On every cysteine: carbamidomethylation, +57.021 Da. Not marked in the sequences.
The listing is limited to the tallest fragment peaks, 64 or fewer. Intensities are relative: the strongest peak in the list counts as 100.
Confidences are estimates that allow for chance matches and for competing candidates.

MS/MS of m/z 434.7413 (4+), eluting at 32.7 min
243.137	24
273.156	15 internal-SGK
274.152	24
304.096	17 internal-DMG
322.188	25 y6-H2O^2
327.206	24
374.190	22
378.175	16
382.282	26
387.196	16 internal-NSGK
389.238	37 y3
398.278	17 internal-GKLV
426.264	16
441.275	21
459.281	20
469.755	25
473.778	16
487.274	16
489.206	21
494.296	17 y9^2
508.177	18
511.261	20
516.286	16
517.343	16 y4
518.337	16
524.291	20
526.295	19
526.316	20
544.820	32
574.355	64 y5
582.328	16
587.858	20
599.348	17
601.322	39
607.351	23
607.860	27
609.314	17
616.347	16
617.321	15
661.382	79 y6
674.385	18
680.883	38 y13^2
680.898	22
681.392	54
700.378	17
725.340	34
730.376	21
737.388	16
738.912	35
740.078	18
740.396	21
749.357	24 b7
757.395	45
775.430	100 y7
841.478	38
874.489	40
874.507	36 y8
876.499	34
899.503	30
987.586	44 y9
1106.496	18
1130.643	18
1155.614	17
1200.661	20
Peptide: IFDMGGKLVNSGKLEK, probability 0.99
Mods: none | Calculated monoisotopic mass: 1734.9338 Da | Error: +1.3 ppm | Protein: T9SS C-terminal target domain-containing protein (D1632_11050, A0A3M7LD22) | Residues: 933-948 | Protein's organism: Chryseobacterium nematophagum | Observed mass: 1734.936 Da | Order not fixed by the main ion series: I1-D3, M4-K7, L14-K16

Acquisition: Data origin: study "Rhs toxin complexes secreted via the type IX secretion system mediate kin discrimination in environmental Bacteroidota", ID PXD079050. organism=Chryseobacterium nematophagum. Experimental condition: material: culture supernatant (secreted proteins); genotype: wild type; time: overnight culture; extract: TCA precipitation. The protein sample was treated with trypsin for digestion. The measurements were made on timsTOF HT.